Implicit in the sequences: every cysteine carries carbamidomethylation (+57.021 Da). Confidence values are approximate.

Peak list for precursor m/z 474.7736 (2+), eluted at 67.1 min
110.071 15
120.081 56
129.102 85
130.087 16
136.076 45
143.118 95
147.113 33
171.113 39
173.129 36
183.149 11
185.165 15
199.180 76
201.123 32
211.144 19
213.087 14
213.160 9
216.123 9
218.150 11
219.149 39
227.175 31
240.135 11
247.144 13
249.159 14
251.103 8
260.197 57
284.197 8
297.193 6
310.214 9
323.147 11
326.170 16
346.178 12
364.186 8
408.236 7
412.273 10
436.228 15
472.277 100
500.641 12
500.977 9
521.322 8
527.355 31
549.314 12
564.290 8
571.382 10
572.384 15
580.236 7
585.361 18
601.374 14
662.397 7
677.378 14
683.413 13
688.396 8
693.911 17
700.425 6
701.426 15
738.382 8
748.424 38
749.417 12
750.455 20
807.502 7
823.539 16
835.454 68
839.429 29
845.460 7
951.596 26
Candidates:
  ISYIPDIK (confidence 0.99)
Molecular formula: C45H73N9O13; Calculated mass: 947.5328 Da; Error: -0.1 ppm; Matched intensity: 39%; Cleavages seen: 6 of 7; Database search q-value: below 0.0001
Fragment assignments:
147.113 y1
260.197 y2
472.277 y4
585.361 y5
748.424 y6
835.454 y7
201.123 b2
364.186 b3
129.102 y1-H2O
130.087 y1-NH3
346.178 b3-H2O
173.129 a2
326.170 internal IPD
136.076 Imm-Y
Likely interfering peptide: AVILLGQHIGAPAKPIVAK (4+, m/z 474.80): b2 171.113, y2 218.150, b3 284.197, y5 527.355, y8 823.539, y10 951.596

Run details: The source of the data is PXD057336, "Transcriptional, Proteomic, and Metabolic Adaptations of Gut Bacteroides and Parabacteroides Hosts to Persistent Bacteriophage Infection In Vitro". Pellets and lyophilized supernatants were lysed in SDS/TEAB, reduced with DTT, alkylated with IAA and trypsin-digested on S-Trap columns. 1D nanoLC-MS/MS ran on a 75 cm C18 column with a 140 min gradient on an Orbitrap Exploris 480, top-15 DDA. The enzyme used for digestion was trypsin. Instrument: Orbitrap Exploris 480, HCD.